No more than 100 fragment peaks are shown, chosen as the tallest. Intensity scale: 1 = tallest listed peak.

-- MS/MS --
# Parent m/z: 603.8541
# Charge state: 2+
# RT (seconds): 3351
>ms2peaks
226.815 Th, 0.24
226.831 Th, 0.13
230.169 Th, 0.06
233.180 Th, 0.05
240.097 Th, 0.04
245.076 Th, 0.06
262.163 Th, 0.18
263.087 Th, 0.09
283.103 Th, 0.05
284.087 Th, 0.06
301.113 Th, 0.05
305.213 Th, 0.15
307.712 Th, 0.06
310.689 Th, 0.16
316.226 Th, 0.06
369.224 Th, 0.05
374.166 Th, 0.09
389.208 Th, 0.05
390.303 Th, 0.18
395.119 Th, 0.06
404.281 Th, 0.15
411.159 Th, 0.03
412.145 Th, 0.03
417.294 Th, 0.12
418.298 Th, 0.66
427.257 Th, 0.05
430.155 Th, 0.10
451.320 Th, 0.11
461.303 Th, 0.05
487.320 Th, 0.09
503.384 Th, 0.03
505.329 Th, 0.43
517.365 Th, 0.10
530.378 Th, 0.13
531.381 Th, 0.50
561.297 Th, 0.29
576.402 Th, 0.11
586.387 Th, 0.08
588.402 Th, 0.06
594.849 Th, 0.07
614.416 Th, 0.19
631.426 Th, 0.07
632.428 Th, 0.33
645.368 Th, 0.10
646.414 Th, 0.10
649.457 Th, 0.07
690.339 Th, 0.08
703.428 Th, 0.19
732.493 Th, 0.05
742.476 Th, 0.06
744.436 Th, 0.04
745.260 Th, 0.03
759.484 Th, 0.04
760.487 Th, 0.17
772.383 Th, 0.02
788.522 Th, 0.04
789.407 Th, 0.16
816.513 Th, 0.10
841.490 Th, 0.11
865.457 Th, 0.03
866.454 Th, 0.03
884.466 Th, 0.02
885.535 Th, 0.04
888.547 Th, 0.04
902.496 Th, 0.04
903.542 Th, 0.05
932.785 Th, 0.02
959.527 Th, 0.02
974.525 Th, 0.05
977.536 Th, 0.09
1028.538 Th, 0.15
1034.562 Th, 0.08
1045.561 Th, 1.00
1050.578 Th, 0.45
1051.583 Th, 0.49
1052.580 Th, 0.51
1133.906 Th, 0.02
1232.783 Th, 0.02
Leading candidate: (+304.21)-IVEGLSER, confident
Monoisotopic mass: 1205.6940 Da; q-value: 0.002; Neutral mass: 1205.694 Da
Annotation:
* 418.30 = b1
* 561.30 = y5
* 703.43 = b4
* 390.30 = a1
* 789.41 = y7
* 305.21 = tag ion
* 517.37 = b2
* 816.51 = b5
* 374.17 = y3-NH3
* 690.34 = y6
* 594.85 = parent-H2O^2+
* 903.54 = b6
* 788.52 = a5
* 885.54 = b6-H2O
* 772.38 = y7-NH3

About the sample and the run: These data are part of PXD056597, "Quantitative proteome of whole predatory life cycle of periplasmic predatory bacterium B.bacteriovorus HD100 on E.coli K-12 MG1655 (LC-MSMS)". The sample originates from Bdellovibrio bacteriovorus HD100. Recorded for this sample: strain: HD100 and K-12 MG1655; material: cell pellet; genotype: wild type; medium: Ca/HEPES buffer. The protease used was trypsin. Which instrument? Orbitrap Fusion Lumos.